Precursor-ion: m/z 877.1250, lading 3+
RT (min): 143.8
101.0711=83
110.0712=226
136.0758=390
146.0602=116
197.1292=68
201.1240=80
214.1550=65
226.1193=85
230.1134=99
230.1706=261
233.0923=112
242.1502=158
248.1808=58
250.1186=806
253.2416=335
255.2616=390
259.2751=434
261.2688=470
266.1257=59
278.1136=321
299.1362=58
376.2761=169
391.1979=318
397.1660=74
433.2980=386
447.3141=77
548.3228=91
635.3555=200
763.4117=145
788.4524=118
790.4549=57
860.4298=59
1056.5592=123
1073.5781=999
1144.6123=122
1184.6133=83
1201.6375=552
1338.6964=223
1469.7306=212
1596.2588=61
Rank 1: NYLQITQSLVMHGAPVNQSDGK(tmt), probability 99%
Modifications: a TMT 6/10/11-plex tag on K22 | Chemical formula: C111[13C]4H186N31[15N]O36S | Calculated mass: 2628.3533 Da | Cleavages seen: 12 of 21 | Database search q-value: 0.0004 | Taxon: Mytilus galloprovincialis | Stretches of unproven order: N1-Y2, Q4-V10, P15-N17
Peak assignments:
- 1073.5781: y8
- 250.1186: a2
- 1201.6375: y10
- 136.0758: immonium Y
- 433.2980: y2
- 278.1136: b2
- 391.1979: b3
- 230.1706: intact tag
- 110.0712: immonium H
- 1338.6964: y11
- 1469.7306: y12
- 635.3555: y4
- 376.2761: y1
- 242.1502: internal LQ
- 763.4117: y5
- 1056.5592: y8-NH3
- 1144.6123: y9
- 230.1134: internal TQ
- 548.3228: y3
- 226.1193: internal GAP
- 101.0711: immonium Q
- 1184.6133: y10-NH3
- 201.1240: internal SL
- 397.1660: internal MHGA
- 197.1292: internal PV
- 214.1550: internal LQ-CO
- 860.4298: y6-NH3
- 266.1257: internal HGA

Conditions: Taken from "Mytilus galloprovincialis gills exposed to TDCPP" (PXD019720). The sample analysed here came from Mytilus galloprovincialis. Sample details: run type: fraction series; material: gills; mixed conditions: control, solvent control (acetone) and TDCPP 10 µg/L at 7 and 28 days; extract: high pH reversed-phase peptide fraction; fraction: fraction 7. Proteolytic enzyme: trypsin. Instrument = LTQ Orbitrap Elite.